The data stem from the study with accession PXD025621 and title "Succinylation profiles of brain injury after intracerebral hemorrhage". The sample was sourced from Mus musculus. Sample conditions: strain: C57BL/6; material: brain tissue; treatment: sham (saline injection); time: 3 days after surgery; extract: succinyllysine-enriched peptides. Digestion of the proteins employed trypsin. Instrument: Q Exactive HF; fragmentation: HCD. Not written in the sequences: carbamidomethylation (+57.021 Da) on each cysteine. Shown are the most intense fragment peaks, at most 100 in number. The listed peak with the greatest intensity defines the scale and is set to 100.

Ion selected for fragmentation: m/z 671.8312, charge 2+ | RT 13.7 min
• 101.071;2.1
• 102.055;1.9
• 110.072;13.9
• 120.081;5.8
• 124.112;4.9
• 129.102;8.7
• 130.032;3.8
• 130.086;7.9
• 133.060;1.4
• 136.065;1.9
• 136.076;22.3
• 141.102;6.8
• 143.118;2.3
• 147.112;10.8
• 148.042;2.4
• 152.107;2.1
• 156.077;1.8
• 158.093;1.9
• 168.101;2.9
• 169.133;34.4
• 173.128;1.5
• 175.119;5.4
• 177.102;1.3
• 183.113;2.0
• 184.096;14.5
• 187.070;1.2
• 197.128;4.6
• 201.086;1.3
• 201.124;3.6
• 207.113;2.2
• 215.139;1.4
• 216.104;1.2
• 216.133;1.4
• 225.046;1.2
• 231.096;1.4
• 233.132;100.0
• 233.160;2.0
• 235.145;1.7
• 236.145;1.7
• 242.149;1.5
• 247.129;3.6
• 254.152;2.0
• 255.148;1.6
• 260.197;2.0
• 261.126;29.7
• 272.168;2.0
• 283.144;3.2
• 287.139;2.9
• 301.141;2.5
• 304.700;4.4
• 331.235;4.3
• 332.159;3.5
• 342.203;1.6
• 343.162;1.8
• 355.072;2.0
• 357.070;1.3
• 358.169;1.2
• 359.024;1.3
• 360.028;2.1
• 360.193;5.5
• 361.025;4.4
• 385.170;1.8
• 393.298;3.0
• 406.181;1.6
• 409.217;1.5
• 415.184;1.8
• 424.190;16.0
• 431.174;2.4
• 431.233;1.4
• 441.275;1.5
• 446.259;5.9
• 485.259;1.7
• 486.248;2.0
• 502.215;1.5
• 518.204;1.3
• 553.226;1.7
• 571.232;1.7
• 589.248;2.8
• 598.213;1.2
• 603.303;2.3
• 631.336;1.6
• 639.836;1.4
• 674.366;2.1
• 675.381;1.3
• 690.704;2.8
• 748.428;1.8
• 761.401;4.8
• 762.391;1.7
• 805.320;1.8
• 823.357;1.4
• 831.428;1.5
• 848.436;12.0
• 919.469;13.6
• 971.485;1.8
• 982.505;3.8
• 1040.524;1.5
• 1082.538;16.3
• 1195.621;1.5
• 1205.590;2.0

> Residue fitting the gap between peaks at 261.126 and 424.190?
The distance between the peaks is 163.064, which fits the residue mass of tyrosine (Y), 163.063.

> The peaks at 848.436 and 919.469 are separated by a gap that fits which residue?
The gap equals 71.033 and corresponds to alanine (A), which has a residue mass of 71.037.

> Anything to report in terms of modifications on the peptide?
Yes, this peptide carries oxidation on M1 and succinylation on K7.

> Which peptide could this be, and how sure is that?
M[+15.9949]IYASSK[+100.0160]DAIK
Assignment confidence: 99%

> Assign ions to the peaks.
129.102 (y1-H2O+), 130.086 (y1-NH3+), 136.076 (Y immonium), 147.112 (y1+), 187.070 (internal DA), 197.128 (b2-CH4SO+), 233.132 (a2+), 260.197 (y2+), 261.126 (b2+), 331.235 (y3+), 360.193 (b3-CH4SO+), 406.181 (b3-H2O+), 415.184 (internal K[+100.0160]DA), 424.190 (b3+), 431.174 (internal SK[+100.0160]D), 446.259 (y4+), 502.215 (internal SK[+100.0160]DA), 674.366 (y5+), 761.401 (y6+), 848.436 (y7+), 919.469 (y8+), 1082.538 (y9+), 1195.621 (y10+)

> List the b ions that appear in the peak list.
b2 and b3.

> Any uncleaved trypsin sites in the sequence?
Missed cleavages: none.

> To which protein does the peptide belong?
Cofilin-1 (Cfl1, P18760), residues 115 to 125; the same sequence is also encoded elsewhere (other genes: 2).